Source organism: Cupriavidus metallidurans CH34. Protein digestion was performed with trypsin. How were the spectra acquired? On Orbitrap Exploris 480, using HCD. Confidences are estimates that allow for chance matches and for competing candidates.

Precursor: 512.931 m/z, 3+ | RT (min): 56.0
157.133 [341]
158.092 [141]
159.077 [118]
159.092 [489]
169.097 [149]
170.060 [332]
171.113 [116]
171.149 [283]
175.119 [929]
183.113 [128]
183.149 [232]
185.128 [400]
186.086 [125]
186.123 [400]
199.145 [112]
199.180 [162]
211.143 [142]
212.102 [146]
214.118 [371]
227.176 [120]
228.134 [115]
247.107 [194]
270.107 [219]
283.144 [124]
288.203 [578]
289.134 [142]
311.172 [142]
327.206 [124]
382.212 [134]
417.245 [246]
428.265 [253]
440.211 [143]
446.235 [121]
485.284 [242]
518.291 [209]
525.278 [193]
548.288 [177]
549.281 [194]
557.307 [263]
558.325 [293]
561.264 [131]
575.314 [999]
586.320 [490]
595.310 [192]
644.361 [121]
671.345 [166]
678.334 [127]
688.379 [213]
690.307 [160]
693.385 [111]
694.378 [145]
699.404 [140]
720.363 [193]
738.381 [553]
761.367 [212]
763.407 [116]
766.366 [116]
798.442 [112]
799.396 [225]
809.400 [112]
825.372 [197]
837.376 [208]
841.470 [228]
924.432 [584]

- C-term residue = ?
  The residue is arginine (R).

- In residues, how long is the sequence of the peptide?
  Length: 12 residues.

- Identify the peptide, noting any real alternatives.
  KWLNEQYGTEIR
Confidence: 0.99

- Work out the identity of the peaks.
  158.092 b2(2+); 159.092 immonium W; 175.119 y1; 288.203 y2; 417.245 y3; 428.265 b3; 518.291 y4; 525.278 b4-17; 557.307 y5-18; 575.314 y5; 671.345 b5; 720.363 y6-18; 738.381 y6

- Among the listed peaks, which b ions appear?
  b2, b3 and b5.